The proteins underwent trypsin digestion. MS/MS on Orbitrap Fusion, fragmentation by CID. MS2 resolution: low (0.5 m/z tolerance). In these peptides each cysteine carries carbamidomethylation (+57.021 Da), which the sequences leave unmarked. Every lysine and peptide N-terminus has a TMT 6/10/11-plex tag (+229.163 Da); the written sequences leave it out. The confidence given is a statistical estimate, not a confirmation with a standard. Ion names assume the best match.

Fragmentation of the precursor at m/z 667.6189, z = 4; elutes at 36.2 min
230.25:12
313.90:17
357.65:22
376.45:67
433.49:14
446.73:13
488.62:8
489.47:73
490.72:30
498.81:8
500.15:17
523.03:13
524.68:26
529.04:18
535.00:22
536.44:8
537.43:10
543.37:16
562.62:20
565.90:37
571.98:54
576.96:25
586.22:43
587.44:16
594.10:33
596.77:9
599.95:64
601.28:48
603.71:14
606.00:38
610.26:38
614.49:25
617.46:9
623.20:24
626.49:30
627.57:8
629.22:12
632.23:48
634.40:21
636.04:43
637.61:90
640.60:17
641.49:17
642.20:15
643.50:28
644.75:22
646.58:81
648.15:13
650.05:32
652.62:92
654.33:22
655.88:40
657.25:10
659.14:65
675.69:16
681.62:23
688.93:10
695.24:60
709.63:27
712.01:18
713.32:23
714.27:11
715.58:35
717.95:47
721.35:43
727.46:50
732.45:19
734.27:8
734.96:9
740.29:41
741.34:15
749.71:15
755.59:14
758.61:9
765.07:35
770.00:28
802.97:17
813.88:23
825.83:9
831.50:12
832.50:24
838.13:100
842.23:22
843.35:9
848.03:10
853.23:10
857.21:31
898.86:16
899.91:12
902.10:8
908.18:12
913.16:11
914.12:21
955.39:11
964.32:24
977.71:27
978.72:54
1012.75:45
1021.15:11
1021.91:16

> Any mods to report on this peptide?
No, there is none to report.

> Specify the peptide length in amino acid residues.
Length: 16 residues.

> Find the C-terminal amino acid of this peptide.
Lysine, symbol K.

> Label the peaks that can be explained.
y1 +K	376.45
y2 +L	489.47
y3 +H	626.49
y8(2+)	586.22
b5(2+)	536.44
b6(2+) +E	601.28
b8(2+) +HC	749.71
b10(2+) +SQ	857.21
b10(3+)	571.98
b12(3+) +LE	652.62
b13(2+) +S	1021.91
b15(3+) +HL	765.07
y3 M+1	627.57

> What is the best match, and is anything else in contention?
LQDKQEHCSQLESHLK (prob. 0.99)